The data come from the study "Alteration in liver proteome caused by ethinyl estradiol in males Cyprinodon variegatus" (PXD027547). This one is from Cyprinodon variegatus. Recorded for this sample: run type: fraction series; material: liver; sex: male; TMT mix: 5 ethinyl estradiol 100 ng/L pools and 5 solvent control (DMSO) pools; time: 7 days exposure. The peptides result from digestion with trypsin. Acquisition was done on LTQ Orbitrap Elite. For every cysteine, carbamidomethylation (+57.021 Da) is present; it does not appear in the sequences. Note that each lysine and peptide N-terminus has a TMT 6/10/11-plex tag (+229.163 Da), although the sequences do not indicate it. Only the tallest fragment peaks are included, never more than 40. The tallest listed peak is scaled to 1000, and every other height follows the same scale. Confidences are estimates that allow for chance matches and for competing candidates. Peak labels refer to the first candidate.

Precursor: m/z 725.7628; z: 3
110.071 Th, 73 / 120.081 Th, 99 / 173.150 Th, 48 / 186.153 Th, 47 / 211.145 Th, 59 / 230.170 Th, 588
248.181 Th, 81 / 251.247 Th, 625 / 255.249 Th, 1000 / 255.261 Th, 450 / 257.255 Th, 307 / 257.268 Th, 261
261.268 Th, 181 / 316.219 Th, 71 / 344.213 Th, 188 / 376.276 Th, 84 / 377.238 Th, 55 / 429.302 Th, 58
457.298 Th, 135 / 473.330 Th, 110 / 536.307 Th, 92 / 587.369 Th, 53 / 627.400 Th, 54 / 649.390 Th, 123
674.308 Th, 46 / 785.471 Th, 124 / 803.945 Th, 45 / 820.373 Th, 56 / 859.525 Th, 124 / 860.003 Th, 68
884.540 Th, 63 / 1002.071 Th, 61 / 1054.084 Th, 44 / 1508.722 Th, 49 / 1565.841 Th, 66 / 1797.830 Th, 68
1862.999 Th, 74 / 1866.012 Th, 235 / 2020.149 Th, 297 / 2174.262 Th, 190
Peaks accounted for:
ion	m/z
y1+ +K	376.276
y2+ +C	536.307
y3+ +L	649.390
y5+ +PI	859.525
y13++	860.003
b1+ +N	344.213
b2+ +I	457.298
b4+ +LG	627.400
b6+ +GT	785.471
b7+ +V	884.540
a1+	316.219
a2+	429.302
imm(F)	120.081
cleaved tag	230.170
Peptide matches:
1. NILGGTVFREPILCK (prob. 99%)
PTMs: only the fixed ones | Molecular formula: C93[13C]8H169N23[15N]2O25S | Calculated mass: 2174.2651 Da | Precursor mass error: +0.7 ppm | Bonds covered: 9 of 14 | Source protein: Isocitrate dehydrogenase [NADP] (A0A3Q2DA04) | Residues: 143-157